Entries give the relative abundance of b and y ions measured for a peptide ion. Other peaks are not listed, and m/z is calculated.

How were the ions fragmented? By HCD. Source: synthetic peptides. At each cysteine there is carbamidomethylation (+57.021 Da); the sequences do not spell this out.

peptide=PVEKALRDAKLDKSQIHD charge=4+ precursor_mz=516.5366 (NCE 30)
134.0448	11	y1
197.1284	24	b2
271.1037	32	y2
300.1428	1	y5++
326.1711	7	b3
364.1903	14	y6++
370.2206	1	b10+++
384.1878	5	y3
397.7478	1	b7++
407.9153	2	b11+++
421.7038	5	y7++
446.2576	19	b12+++
454.2660	2	b4
455.2613	6	b8++
475.9197	1	y12+++
478.2458	8	y8++
488.9559	25	b13+++
490.7798	1	b9++
513.6144	3	y13+++
517.9666	6	b14+++
537.2934	6	y14+++
542.2933	2	y9++
554.8273	10	b10++
560.6528	3	b15+++
577.8118	15	y10++
579.9917	19	y15+++
598.3475	13	b16+++
599.2784	24	y5
611.3693	6	b11++
623.0059	100	y16+++
644.0338	8	b17+++
656.0287	66	y17+++
668.8828	11	b12++
727.3734	12	y6
732.9303	2	b13++
805.4365	4	y14++
842.4003	6	y7
869.4839	2	y15++
955.4843	2	y8

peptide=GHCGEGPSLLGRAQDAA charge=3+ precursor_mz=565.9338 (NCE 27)
161.0921	10	y2
178.0628	3	b3++
195.0876	14	b2
276.1190	5	y3
348.1319	7	b7++
355.1183	6	b3
391.6479	13	b8++
401.2143	9	y8++
404.1776	1	y4
412.1398	2	b4
448.1900	20	b9++
457.7563	2	y9++
504.7320	12	b10++
533.2427	1	b11++
541.1824	12	b5
549.7988	2	y11++
598.2038	18	b6
611.2933	6	b12++
631.3158	4	y6
646.8118	7	b13++
688.3373	100	y7
710.8411	24	b14++
768.3546	90	b15++
782.2886	25	b8
801.4213	54	y8
803.8732	34	b16++
895.3727	40	b9
914.5054	8	y9
1001.5374	4	y10
1008.4567	2	b10

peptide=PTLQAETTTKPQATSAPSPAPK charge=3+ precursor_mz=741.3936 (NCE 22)
199.1077	1	b2
244.1656	1	y2
312.1918	1	b3
412.2554	1	y4
440.2504	1	b4
511.2875	1	b5
576.3064	2	y12++
596.3402	1	y6
640.3301	1	b6
667.3774	1	y7
684.3619	1	b13++
690.8777	1	y14++
734.8857	1	b14++
741.4016	100	y15++
754.4094	1	y8
791.9254	2	y16++
813.9203	1	b16++
855.4570	1	y9
856.4467	2	y17++
891.9653	2	y18++
905.9627	1	b18++
926.4942	1	y10
943.4731	1	b9
955.9945	2	y19++
990.0076	1	b20++
1012.5366	1	y20++
1063.0604	1	y21++
1071.5681	1	b10
1151.6055	1	y12

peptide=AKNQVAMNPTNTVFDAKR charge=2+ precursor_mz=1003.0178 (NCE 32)
175.1190	56	y1
200.1394	42	b2
303.2139	4	y2
314.1823	26	b3
374.2510	100	y3
442.2408	17	b4
489.2780	13	y4
541.3093	17	b5
612.3464	11	b6
636.3464	20	y5
735.4148	14	y6
743.3868	10	b7
836.4625	13	y7
857.4298	8	b8
950.5054	10	y8

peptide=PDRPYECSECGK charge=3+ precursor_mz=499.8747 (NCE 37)
147.1128	26	y1
204.1343	57	y2
213.0870	10	b2
233.6241	8	b4++
315.1557	12	b5++
364.1649	100	y3
369.1881	32	b3
370.6387	3	y6++
379.6770	26	b6++
459.6924	8	b7++
466.2408	6	b4
493.2075	23	y4
503.2084	3	b8++
565.2181	6	y9++
567.7297	1	b9++
580.2396	56	y5
629.3042	37	b5
643.2686	32	y10++
700.7821	59	y11++
740.2702	35	y6
758.3468	47	b6
869.3128	10	y7
918.3774	5	b7
1005.4095	4	b8
1032.3761	4	y8
1129.4288	10	y9
1134.4520	6	b9

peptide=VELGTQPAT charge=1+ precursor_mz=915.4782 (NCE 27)
120.0655	1	y1
191.1026	14	y2
229.1183	35	b2
288.1554	91	y3
342.2024	23	b3
416.2140	28	y4
500.2715	21	b5
574.2831	6	y6
628.3301	100	b6
687.3672	29	y7
725.3828	5	b7
796.4199	13	b8
816.4098	1	y8

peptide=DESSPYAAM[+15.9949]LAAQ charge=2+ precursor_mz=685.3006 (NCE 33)
147.0764	100	y1
218.1135	28	y2
245.0768	22	b2
289.1506	4	y3
332.1089	5	b3
402.2347	4	y4
419.1409	1	b4
516.1936	1	b5
549.2701	3	y5
620.3073	1	y6
821.3312	3	b8
951.4604	3	y9
968.3666	3	b9

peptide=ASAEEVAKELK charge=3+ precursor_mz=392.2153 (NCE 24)
147.1128	6	y1
159.0764	24	b2
230.1135	1	b3
259.1708	1	y4++
260.1969	13	y2
294.6894	1	y5++
344.2236	1	y6++
359.1561	1	b4
389.2395	2	y3
393.7032	1	b8++
408.7449	7	y7++
458.2245	1	b9++
473.2662	20	y8++
488.1987	1	b5
508.7848	94	y9++
514.7666	1	b10++
517.3344	3	y4
552.3008	100	y10++
587.2672	1	b6
588.3715	10	y5
658.3043	1	b7
687.4399	6	y6
786.3992	1	b8
816.4825	8	y7
915.4418	1	b9
945.5251	3	y8

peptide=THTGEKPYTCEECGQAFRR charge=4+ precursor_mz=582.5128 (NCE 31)
175.1190	5	y1
239.1139	73	b2
340.1616	8	b3
367.7065	2	y6++
376.1903	1	b7++
397.1830	1	b4
447.7218	6	y7++
457.7220	3	b8++
512.2431	8	y8++
526.2256	4	b5
526.2259	4	y12+++
558.5768	19	y13+++
576.7643	8	y9++
601.2751	12	y14+++
644.2893	2	y15+++
654.3206	4	b6
656.7797	23	y10++
663.2965	20	y16+++
696.9791	100	y17+++
707.3035	43	y11++
742.6653	2	y18+++
788.8352	20	y12++
797.3190	1	b13++
837.3616	100	y13++
901.4091	7	y14++
965.9304	2	y15++
994.4411	2	y16++

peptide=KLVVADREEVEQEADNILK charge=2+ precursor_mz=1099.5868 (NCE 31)
147.1128	20	y1
242.1863	11	b2
260.1969	40	y2
341.2547	9	b3
373.2809	13	y3
440.3231	9	b4
487.3239	40	y4
511.3603	6	b5
602.3508	12	y5
626.3872	17	b6
634.8459	4	b11++
673.3879	16	y6
698.8752	11	b12++
763.3965	22	b13++
782.4883	5	b7
786.8969	8	y13++
798.9150	13	b14++
802.4305	9	y7
856.4285	57	b15++
911.5309	6	b8
913.4500	100	b16++
929.4631	4	y16++
930.4891	9	y8
969.9920	57	b17++
978.9973	7	y17++
1026.5341	24	b18++
1035.5393	6	y18++
1040.5735	21	b9
1059.5317	9	y9
1139.6418	24	b10
1158.6001	5	y10
1268.6844	25	b11
1396.7430	12	b12
1525.7856	14	b13
1572.7864	9	y13
1596.8228	9	b14
1711.8497	29	b15
1758.8505	4	y15
1938.9767	6	b17

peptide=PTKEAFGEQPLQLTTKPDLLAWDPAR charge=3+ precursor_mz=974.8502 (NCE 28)
175.1190	23	y1
199.1077	12	b2
327.2027	22	b3
343.2088	77	y3
456.2453	22	b4
458.2358	15	y4
527.2824	21	b5
641.3511	9	y11++
674.3508	34	b6
715.3522	13	y6
860.4149	21	b8
885.4753	27	b16++
968.0386	33	y17++
1032.0679	12	y18++
1096.5891	16	y19++
1125.0999	53	y20++
1153.6000	100	y10
1198.6102	42	b11
1198.6340	42	y21++
1234.1526	19	y22++
1290.6709	29	b23++
1298.6740	31	y23++
1326.6688	13	b12
1362.7214	16	y24++

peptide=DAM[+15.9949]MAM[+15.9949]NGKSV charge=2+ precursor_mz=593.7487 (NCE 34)
118.0863	16	y1
187.0713	38	b2
205.1183	58	y2
333.2133	14	y3
334.1067	100	b3
390.2347	16	y4
427.1989	3	y8++
465.1472	11	b4
500.7166	17	y9++
504.2776	22	y5
536.1843	14	b5
651.3130	31	y6
683.2197	5	b6
722.3502	59	y7
853.3906	45	y8
1000.4260	8	y9

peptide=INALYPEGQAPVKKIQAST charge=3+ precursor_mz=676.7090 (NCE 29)
120.0655	1	y1
207.0975	1	y2
228.1343	41	b2
299.1714	67	b3
406.1932	3	y4
412.2554	8	b4
486.2979	2	y9++
519.2773	1	y5
521.8164	1	y10++
575.3188	2	b5
585.8457	1	y11++
614.3564	7	y12++
647.3723	3	y6
678.8777	4	y13++
727.4041	100	y14++
775.4672	2	y7
808.9358	45	y15++
865.4778	9	y16++
874.5356	1	y8
900.9963	13	y17++
958.0178	5	y18++
971.5884	11	y9
1042.6255	4	y10
1170.6841	1	y11
1227.7056	2	y12
1356.7482	1	y13
1453.8009	5	y14
1616.8643	1	y15